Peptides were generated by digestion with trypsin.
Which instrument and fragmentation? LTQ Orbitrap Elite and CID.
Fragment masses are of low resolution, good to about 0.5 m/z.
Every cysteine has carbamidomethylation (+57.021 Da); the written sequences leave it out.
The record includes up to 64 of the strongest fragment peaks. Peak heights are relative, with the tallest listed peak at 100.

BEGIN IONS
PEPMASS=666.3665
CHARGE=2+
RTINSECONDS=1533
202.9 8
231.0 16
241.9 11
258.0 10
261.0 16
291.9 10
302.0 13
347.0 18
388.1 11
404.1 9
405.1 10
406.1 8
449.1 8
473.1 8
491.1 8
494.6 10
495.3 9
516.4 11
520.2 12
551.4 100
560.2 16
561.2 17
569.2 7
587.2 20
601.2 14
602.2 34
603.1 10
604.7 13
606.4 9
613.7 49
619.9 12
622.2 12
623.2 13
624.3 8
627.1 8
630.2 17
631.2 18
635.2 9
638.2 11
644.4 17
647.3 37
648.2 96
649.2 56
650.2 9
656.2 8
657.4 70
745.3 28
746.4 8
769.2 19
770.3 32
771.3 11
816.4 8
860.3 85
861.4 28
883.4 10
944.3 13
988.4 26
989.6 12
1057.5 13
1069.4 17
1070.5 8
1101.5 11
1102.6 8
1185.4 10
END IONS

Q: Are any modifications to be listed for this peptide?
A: No, nothing to report.

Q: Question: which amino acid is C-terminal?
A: K, that is, lysine.

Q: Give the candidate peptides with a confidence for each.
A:
  TELKDTQQLQK (confidence 0.99)

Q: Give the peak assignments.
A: {"551.4": "y(9)++", "860.3": "y(7)", "657.4": "precursor-H2O++", "861.4": "y(7) iso1", "745.3": "y(6)", "988.4": "y(8)", "587.2": "b(5)", "644.4": "y(5)", "231.0": "b(2)", "944.3": "b(8)", "1057.5": "b(9)", "388.1": "y(3)", "1101.5": "y(9)", "1185.4": "b(10)", "258.0": "y(2)-NH3", "746.4": "y(6) iso1", "627.1": "y(5)-NH3", "202.9": "a(2)", "816.4": "b(7)", "1102.6": "y(9) iso1", "569.2": "b(5)-H2O"}